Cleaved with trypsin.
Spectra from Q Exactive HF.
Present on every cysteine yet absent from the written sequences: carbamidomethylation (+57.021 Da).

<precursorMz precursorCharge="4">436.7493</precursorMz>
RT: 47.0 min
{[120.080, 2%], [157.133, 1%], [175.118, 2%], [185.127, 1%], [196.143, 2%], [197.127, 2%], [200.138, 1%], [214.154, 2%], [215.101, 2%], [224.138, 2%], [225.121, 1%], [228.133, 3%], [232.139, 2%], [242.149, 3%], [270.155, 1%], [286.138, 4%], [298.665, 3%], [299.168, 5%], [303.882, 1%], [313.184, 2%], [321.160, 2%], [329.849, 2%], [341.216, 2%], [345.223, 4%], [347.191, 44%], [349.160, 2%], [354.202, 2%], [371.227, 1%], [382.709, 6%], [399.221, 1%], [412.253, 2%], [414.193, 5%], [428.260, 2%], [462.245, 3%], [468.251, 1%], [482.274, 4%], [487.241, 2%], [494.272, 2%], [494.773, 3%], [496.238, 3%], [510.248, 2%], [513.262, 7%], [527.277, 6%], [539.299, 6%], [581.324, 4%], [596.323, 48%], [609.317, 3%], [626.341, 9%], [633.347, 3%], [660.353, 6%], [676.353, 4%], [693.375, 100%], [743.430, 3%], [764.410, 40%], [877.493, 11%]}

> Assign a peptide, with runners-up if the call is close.
VDALNLLQLAPGGHLGR
ID confidence: 99%

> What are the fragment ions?
int AL-CO = 157.133; y1 = 175.118; int AL = 185.127; int LN-CO = 200.138; int LQ-CO = 214.154; b2 = 215.101; int LN = 228.133; y2 = 232.139; int LQ = 242.149; y5++ = 270.155; b3 = 286.138; y6++ = 298.665; int ALN = 299.168; int QLA = 313.184; int LNL = 341.216; y3 = 345.223; y7++ = 347.191; int PGGH = 349.160; a4 = 371.227; y8++ = 382.709; b4 = 399.221; int ALNL = 412.253; int DALN = 414.193; int PGGHL = 462.245; y10-NH3++ = 494.773; b5-NH3 = 496.238; b5 = 513.262; y5 = 539.299; y6 = 596.323; b6-NH3 = 609.317; b6 = 626.341; y7-NH3 = 676.353; y7 = 693.375; y8 = 764.410; y9 = 877.493

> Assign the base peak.
For m/z 693.375, the assignment is y7: the last 7 residues (PGGHLGR), charge 1+.

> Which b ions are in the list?
b2, b3, b4, b5 and b6.

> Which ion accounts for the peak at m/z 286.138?
m/z 286.138 represents b3, namely the first 3 residues (VDA), charge 1+.

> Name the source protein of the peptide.
Large ribosomal subunit protein uL4 C-terminal domain-containing protein (PPAR00522_LOCUS1635, A0A7S0UQD0, Polytomella parva), residues 231 to 247.